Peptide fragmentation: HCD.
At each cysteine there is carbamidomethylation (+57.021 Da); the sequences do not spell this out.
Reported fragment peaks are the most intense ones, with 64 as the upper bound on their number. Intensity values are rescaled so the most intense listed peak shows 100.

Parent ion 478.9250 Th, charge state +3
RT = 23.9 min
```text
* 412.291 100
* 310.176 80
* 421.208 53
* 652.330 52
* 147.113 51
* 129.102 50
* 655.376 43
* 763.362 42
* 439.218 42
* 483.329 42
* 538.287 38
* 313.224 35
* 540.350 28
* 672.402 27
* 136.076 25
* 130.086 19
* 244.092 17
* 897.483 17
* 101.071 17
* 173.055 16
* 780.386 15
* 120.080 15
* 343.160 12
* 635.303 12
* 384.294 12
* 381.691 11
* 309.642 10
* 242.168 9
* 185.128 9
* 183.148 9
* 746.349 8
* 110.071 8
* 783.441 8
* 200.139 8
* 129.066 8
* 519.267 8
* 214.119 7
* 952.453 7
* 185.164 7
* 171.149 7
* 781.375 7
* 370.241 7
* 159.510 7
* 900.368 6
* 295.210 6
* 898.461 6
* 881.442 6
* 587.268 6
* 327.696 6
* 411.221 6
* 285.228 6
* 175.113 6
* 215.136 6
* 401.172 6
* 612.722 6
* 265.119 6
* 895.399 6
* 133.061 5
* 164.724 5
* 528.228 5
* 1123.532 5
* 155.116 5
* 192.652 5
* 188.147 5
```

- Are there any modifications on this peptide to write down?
  Nope.

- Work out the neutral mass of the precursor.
  The m/z less the proton mass (1.00728), all multiplied by 3, is 1433.753 Da.

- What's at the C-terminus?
  Lysine, K.

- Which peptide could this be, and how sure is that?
  1. KAIVAGDQNVEYK (high)

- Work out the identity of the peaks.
  Q immonium (101.071); int(AG) (129.066); y(1)-H2O+ (129.102); y(1)-NH3+ (130.086); Y immonium (136.076); y(1)+ (147.113); int(GD) (173.055); int(AI) (185.128); b(2)+ (200.139); int(NV) (214.119); b(5)++ (242.168); int(DQ) (244.092); a(3)+ (285.228); b(3)-H2O+ (295.210); y(2)+ (310.176); b(3)+ (313.224); int(NVE) (343.160); y(6)-H2O++ (381.691); a(4)+ (384.294); b(4)+ (412.291); y(3)-H2O+ (421.208); y(3)+ (439.218); b(5)+ (483.329); y(4)+ (538.287); b(6)+ (540.350); y(5)-NH3+ (635.303); y(5)+ (652.330); b(7)+ (655.376); y(6)-NH3+ (763.362); y(6)+ (780.386); b(8)+ (783.441); b(9)+ (897.483)

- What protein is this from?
  Four and a half LIM domains protein 1 (FHL1, Q13642), residues 106 to 118.

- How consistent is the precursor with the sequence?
  We calculate m/z 478.9244, so the error is +1.2 ppm.

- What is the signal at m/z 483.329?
  m/z: 483.329 | Ion: b(5)+ | Description: the first 5 residues (KAIVA), charge 1+

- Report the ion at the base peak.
  The signal at m/z 412.291 corresponds to b(4)+, namely the first 4 residues (KAIV), charge 1+.